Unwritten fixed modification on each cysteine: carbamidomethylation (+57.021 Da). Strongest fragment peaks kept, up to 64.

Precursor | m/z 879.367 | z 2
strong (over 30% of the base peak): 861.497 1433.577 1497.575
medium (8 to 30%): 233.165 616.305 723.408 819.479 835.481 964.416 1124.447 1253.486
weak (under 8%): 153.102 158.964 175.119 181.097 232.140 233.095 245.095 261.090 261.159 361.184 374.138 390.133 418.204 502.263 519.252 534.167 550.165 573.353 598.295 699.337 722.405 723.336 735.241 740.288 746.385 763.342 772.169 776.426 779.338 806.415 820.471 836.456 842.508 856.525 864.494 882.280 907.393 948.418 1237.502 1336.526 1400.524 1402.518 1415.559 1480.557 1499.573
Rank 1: FLPM(ox)ECGQM(diox)PTGEGR [90%]
Chemical formula: C71H112N20O26S3
Calculated mass: 1756.7219 Da
Backbone bonds with an ion: 13 of 14
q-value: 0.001
Organism: Nitrososphaera viennensis
Observed mass: 1756.719 Da
Residues the ladder does not order: F1-L2
Fragment assignments: y1 175.119 | y2 232.140 | internal-M(diox)P-CO 233.095 | a2 233.165 | internal-PM(ox) 245.095 | internal-M(diox)P 261.090 | b2 261.159 | y3 361.184 | internal-PM(ox)E 374.138 | y4 418.204 | y5 519.252 | internal-PM(ox)EC 534.167 | y6-H2O 598.295 | y6 616.305 | y13-H2O²⁺ 740.288 | y7 779.338 | y8 907.393 | y9 964.416 | y10 1124.447 | y11 1253.486 | y12-CH4SO 1336.526 | y12 1400.524 | y13-CH4SO 1433.577 | y13-NH3 1480.557 | y13 1497.575

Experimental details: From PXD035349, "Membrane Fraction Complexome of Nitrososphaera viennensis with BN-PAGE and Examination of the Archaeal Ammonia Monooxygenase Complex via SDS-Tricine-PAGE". Sample species: Nitrososphaera viennensis EN76. The sample: strain: EN76; material: membrane fraction; medium: freshwater medium with ammonium chloride and pyruvate; setting: continuous bioreactor culture; extract: n-dodecyl-beta-D-maltoside solubilised membrane proteins, gel bands. The digestion used trypsin. The instrument used was Q Exactive HF. Processing: isotope clusters collapsed and converted to charge 1; other peaks left as measured.